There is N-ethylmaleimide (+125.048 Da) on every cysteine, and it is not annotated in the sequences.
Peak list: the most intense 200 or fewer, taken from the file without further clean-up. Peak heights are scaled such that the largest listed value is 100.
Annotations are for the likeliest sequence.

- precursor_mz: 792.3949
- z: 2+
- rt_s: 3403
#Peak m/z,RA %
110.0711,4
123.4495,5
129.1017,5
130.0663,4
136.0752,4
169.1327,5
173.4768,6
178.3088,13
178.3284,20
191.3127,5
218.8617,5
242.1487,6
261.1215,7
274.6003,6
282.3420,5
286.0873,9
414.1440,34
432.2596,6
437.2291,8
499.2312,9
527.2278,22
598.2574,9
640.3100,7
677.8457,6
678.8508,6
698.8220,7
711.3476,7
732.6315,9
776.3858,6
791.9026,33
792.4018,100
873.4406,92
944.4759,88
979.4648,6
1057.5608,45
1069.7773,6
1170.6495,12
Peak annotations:
ion	m/z
y3 +REK	432.2596
y7	776.3858
y8 +P	873.4406
y8^2+	437.2291
y9 +A	944.4759
y10 +I	1057.5608
y11 +L	1170.6495
b2 +GC	286.0873
b3 +Q	414.1440
b4 +L	527.2278
b5 +I	640.3100
b6 +A	711.3476
y1-H2O	129.1017
a4	499.2312
int. QL	242.1487
Rank 1: GCQLIAPSAADREK (confidence 0.99)
PTMs: only the fixed ones; Theoretical neutral mass: 1582.7773 Da; Cleavages seen: 7 of 13; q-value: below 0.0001; Specificity: one end was not made by the enzyme; Order not shown by the fragments: G1-C2, S8-D11, R12-K14

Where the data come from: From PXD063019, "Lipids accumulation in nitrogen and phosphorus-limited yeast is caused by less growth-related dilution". Organisms in this study: Yarrowia lipolytica and Rhodotorula toruloides. The sample: strain: IFO0880; material: cells; method: label-free data-dependent acquisition, Orbitrap Fusion Lumos. Enzyme used for proteolysis: trypsin. The spectra were recorded with HCD fragmentation.